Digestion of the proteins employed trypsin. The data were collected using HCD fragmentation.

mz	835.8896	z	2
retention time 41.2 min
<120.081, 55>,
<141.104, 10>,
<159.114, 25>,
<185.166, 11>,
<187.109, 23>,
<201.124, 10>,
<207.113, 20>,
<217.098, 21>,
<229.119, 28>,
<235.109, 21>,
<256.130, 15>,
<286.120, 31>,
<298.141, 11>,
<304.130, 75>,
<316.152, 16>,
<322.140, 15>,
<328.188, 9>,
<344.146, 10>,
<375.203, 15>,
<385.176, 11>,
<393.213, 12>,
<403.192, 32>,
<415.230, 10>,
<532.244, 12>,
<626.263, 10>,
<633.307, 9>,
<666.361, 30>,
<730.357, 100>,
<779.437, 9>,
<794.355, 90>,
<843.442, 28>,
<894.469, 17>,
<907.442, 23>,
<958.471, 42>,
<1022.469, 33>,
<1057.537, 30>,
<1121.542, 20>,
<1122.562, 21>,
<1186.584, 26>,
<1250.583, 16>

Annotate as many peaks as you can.
626.263 y5
794.355 y7 +PA
907.442 y8 +L
1022.469 y9 +D
1121.542 y10 +V
1250.583 y11 +E
235.109 b2 +FS
322.140 b3 +S
415.230 y4-64
633.307 y6-64
730.357 y7-64
843.442 y8-64
958.471 y9-64
1057.537 y10-64
1186.584 y11-64
217.098 b2-18
304.130 b3-18
532.244 b5-18
207.113 a2
159.114 int(SV-28)
187.109 int(SV)
201.124 int(VE-28)
229.119 int(VE)
298.141 int(SVE-18)
316.152 int(SVE)
328.188 int(VEV)
344.146 int(EVD)
120.081 Imm-F

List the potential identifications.
- FSSVEVDLPAM[+15.9949]M[+15.9949]GQK	0.99